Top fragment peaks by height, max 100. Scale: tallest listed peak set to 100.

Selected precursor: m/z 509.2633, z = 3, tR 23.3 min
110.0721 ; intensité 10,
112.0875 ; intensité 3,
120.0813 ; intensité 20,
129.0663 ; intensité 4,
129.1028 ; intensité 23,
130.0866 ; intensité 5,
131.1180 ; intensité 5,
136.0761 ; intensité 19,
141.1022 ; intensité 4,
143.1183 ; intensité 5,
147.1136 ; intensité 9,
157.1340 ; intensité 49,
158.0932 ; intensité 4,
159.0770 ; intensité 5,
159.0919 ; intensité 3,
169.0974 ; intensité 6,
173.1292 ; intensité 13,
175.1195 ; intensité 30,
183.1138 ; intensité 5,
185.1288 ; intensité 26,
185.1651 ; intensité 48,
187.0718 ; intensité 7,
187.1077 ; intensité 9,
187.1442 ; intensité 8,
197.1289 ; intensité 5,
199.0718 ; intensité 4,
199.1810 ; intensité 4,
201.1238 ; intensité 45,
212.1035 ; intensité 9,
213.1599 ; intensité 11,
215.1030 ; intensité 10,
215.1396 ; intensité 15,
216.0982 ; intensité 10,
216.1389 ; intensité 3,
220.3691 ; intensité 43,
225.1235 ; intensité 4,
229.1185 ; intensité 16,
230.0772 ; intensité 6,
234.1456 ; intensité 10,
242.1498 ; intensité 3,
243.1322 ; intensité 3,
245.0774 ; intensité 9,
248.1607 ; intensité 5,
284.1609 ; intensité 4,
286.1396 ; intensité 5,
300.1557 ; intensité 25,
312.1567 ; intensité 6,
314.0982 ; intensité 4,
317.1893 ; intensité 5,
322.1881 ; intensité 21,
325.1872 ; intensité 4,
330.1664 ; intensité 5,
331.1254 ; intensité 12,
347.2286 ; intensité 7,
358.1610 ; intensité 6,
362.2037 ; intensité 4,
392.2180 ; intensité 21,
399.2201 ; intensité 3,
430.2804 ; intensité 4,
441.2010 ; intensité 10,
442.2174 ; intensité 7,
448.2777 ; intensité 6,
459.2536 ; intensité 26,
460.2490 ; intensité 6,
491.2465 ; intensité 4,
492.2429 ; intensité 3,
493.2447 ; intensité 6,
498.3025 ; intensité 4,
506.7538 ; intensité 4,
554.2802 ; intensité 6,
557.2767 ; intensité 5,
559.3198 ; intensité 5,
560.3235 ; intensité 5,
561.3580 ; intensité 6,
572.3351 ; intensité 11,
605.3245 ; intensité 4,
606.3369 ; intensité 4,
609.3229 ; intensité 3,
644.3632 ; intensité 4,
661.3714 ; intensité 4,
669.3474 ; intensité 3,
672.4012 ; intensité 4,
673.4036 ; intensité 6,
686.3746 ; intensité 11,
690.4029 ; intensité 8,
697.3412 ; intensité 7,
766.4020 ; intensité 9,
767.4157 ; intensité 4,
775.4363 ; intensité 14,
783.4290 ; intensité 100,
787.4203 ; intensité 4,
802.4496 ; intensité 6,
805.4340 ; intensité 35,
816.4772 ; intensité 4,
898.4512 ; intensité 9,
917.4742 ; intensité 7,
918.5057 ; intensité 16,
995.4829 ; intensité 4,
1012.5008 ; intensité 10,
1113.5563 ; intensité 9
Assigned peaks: 175.1195 y1 +R | 322.1881 y2 +F | 572.3351 y4 +IH | 686.3746 y5 +N | 783.4290 y6 +P | 392.2180 y6^2 | 898.4512 y7 +D | 1012.5008 y8 +N | 506.7538 y8^2 | 1113.5563 y9 +T | 557.2767 y9^2 | 185.1288 b2 +LA | 300.1557 b3 +D | 158.0932 y1-NH3 | 442.2174 y3-NH3 | 669.3474 y5-NH3 | 766.4020 y6-NH3 | 157.1340 a2 | 312.1567 DLT-H2O internal | 325.1872 PNI internal | 330.1664 DLT internal | 331.1254 TND internal | 110.0721 immonium H | 112.0875 immonium R-NH3 | 120.0813 immonium F
Potential peptides:
* LADLTNDPNIHFR (secure)
Formula: C67H104N20O21; Calculated mass: 1524.7685 Da; Matched intensity: 39%; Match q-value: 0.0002; Precursor neutral mass: 1524.768 Da; Residues the ladder does not order: L1-A2, I10-H11

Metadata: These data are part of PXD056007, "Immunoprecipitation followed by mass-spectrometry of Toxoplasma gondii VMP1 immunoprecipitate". Species sampled: Toxoplasma gondii RH. Sample details: strain: RH TIR1; material: tachyzoites grown in human foreskin fibroblasts; genotype: VMP1 auxin-inducible degron, HA-tagged; treatment: no auxin (IAA); time: 48 h post-infection; extract: anti-HA immunoprecipitate. The protein sample was treated with trypsin for digestion. The measurements used Q Exactive HF as the mass spectrometer and HCD for fragmentation.